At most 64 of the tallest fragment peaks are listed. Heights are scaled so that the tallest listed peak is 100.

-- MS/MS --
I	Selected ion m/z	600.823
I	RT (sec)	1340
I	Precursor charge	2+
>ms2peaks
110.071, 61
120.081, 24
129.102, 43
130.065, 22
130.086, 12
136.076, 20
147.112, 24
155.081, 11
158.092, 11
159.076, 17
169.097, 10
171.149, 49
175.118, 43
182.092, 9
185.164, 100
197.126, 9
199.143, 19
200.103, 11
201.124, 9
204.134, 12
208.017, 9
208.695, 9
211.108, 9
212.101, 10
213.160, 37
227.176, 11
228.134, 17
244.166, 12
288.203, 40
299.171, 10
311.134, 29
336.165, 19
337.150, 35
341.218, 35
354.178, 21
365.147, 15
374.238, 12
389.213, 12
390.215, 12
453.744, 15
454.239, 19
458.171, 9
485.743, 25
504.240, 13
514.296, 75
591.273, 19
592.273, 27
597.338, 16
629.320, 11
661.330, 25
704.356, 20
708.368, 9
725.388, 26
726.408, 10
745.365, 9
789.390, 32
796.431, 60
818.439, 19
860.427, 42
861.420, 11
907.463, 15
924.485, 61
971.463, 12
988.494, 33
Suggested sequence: LVQAQM(+15.99)PELR
Certainty: 0.99
Other contenders: none in contention
Monoisotopic mass: 1199.6332 Da
Bond coverage: 7 of 9
Order not shown by the fragments: L1-V2, P7-E8
Ion assignments:
m/z 158.092: y1-NH3
m/z 175.118: y1
m/z 185.164: a2
m/z 213.160: b2
m/z 288.203: y2
m/z 299.171: int. VQA
m/z 341.218: b3
m/z 485.743: y8-H2O(2+)
m/z 514.296: y4
m/z 597.338: y5-CH4SO
m/z 661.330: y5
m/z 725.388: y6-CH4SO
m/z 789.390: y6
m/z 796.431: y7-CH4SO
m/z 860.427: y7
m/z 924.485: y8-CH4SO
m/z 971.463: y8-NH3
m/z 988.494: y8

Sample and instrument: Protein cleavage by trypsin. MS/MS on Q Exactive, fragmentation by HCD.